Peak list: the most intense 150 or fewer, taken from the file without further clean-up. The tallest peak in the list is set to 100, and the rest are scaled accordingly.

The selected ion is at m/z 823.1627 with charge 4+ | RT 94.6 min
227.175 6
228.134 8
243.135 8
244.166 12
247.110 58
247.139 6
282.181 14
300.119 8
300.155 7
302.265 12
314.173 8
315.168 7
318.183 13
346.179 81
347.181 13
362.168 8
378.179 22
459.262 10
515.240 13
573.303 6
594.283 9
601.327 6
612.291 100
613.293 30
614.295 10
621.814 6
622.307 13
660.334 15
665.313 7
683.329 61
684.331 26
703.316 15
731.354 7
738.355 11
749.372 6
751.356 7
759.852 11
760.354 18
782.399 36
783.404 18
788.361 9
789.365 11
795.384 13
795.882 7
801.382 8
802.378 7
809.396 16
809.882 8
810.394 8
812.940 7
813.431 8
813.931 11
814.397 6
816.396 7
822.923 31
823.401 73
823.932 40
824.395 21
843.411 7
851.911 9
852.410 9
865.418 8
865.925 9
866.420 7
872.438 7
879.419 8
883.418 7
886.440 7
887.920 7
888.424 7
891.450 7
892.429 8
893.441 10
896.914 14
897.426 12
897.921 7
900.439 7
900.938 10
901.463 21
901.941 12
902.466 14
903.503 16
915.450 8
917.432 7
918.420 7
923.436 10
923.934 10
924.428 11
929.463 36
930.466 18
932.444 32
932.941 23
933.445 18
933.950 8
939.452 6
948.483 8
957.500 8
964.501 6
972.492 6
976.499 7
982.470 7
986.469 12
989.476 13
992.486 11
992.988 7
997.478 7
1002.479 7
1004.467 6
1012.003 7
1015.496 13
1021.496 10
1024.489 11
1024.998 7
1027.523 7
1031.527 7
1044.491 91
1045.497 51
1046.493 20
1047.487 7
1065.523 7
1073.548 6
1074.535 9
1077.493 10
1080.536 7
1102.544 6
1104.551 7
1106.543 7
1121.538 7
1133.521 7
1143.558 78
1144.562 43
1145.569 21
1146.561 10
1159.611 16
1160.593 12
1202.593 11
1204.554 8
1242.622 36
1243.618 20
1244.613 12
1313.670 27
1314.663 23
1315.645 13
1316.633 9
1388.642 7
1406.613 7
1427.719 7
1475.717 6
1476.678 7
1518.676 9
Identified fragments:
378.18,y3
515.24,y4
612.29,y5
683.33,y6
782.40,y7
929.46,y8
1044.49,y9
1143.56,y10
1242.62,y11
621.81,y11^2
1313.67,y12
813.93,y15^2
957.50,y18^2
1315.65,y24^2
247.11,b2
346.18,b3
459.26,b4
573.30,b5
660.33,b6
986.47,b9
1133.52,b10
1475.72,b13
738.36,b13^2
896.91,b16^2
932.44,b17^2
1024.49,b19^2
948.48,y18-18^2
282.18,b3-64
622.31,b11-18^2
887.92,b16-18^2
923.44,b17-18^2
1015.50,b19-18^2
1065.52,b20-17^2
318.18,a3
228.13,int. IN
315.17,int. INS
362.17,int. VDF
347.18,b3 isotope
613.29,y5 isotope
614.30,y5 2nd isotope
684.33,y6 isotope
783.40,y7 isotope
888.42,b16-18^2 isotope
923.93,b17-18^2 isotope
924.43,b17-18^2 2nd isotope
930.47,y8 isotope
932.94,b17^2 isotope
933.45,b17^2 2nd isotope
933.95,b17^2 3rd isotope
1025.00,b19^2 isotope
1045.50,y9 isotope
1046.49,y9 2nd isotope
1144.56,y10 isotope
1145.57,y10 2nd isotope
1243.62,y11 isotope
1244.61,y11 2nd isotope
1314.66,y12 isotope
Best match: M(ox)VVINSPNDFKDVTSEALAVVDFVAPHC(pam)GK
Est. probability: 75%
Observed mass: 3288.622 Da

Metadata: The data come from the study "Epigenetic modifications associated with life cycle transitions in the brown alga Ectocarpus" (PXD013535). Organism: Ectocarpus siliculosus. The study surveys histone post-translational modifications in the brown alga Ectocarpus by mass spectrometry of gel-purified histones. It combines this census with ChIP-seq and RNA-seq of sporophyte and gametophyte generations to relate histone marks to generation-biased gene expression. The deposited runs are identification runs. Conditions of this sample: strain: Ec32; material: histones from isolated nuclei; extract: acid-extracted histones, SDS-PAGE gel band, protease digest. The peptides result from digestion with trypsin. Instrument and fragmentation method: Q Exactive HF-X, HCD.